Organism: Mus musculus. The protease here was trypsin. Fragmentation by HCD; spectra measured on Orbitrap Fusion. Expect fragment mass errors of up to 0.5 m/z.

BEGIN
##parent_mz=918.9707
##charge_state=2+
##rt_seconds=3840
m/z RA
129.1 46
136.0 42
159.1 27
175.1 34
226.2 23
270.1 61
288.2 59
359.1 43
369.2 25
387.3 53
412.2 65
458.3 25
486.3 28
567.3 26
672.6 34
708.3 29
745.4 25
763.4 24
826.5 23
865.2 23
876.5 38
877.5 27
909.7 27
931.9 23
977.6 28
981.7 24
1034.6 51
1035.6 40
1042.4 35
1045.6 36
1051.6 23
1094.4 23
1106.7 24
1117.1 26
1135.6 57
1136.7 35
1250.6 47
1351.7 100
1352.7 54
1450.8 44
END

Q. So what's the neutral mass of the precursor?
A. Taking the proton mass 1.00728 off the m/z and then multiplying by 2 gives 1835.927 Da.

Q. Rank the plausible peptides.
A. SSLVVTDTGTMSVLSSPR
Assignment confidence: almost certain, 99%

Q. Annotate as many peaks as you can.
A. 175.1 is b2 or y1, 270.1 is b3-H2O, 288.2 is b3, 359.1 is y3, 369.2 is b4-H2O, 387.3 is b4, 458.3 is a5, 486.3 is b5, 745.4 is y7, 876.5 is y8, 877.5 is y8+i, 977.6 is y9, 1034.6 is y10, 1035.6 is y10+i, 1135.6 is y11, 1136.7 is y11+i, 1250.6 is y12, 1351.7 is y13, 1352.7 is y13+i, 1450.8 is y14

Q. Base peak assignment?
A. What appears at m/z 1351.7 is y13, namely the last 13 residues (TDTGTMSVLSSPR), charge 1+.

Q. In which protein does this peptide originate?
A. DNA repair protein REV1 (Rev1, Q920Q2), residues 395 to 412.

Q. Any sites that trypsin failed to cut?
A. There are none.

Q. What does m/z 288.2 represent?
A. The signal at m/z 288.2 corresponds to b3, namely the first 3 residues (SSL), charge 1+.